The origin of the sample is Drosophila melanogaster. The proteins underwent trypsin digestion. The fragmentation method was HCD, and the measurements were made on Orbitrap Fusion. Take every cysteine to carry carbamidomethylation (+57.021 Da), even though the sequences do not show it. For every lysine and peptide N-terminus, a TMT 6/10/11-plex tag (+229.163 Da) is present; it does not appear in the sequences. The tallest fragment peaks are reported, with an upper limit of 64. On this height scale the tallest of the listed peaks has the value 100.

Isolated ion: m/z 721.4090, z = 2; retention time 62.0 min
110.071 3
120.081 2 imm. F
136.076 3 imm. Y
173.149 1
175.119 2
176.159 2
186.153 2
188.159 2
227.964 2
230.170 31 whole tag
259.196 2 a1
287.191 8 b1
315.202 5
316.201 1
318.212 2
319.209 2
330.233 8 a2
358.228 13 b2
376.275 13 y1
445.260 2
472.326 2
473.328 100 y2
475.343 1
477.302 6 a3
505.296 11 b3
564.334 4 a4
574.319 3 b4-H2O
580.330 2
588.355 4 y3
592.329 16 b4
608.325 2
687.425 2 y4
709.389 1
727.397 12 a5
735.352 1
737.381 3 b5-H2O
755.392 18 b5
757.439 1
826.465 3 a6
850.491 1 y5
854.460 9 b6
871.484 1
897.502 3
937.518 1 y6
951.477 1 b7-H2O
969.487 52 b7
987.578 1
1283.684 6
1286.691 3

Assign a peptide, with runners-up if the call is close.
GAFSYVDPK
How sure: near certain

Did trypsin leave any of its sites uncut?
No.

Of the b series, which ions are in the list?
b1, b2, b3, b4, b5, b6 and b7.

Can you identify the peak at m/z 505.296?
m/z 505.296 is assigned as b3, that is, the first 3 residues (GAF), charge 1+.

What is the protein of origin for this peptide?
Cuticular protein 57A, isoform A (Cpr57A, Q7K5J8), residues 61 to 69.